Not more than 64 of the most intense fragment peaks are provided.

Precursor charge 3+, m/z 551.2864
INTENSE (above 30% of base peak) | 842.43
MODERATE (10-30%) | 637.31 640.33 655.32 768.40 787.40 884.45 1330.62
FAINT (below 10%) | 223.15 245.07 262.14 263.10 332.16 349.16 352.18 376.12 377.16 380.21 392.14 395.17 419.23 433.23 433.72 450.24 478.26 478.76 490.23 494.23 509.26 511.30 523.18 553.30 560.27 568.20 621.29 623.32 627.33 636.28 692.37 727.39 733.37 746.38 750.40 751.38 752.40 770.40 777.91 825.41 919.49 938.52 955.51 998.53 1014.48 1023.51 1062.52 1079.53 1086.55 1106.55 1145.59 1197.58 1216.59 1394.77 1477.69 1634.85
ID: EQHLFLPFSYKN(+0.98)K
Probability: 75%
Close rivals: none close
Fragment ions:
262.14 y2
553.30 y4
640.33 y5
787.40 y6
884.45 y7
655.32 b5
768.40 b6
433.23 b7 2+
433.72 y7-H2O 2+
377.16 b3-H2O
637.31 b5-H2O
750.40 b6-H2O
751.38 b6-NH3
627.33 a5
332.16 int(PFS)
494.23 int(SYKN(+0.98))
623.32 int(PFSYK)

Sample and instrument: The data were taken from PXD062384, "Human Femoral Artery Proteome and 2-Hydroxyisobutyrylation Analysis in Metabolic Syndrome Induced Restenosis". Sample species: Homo sapiens. The protease here was trypsin. Recorded on timsTOF Pro. These are deconvoluted peaks, so an ion of higher charge, the precursor included, can appear at its 1+ m/z.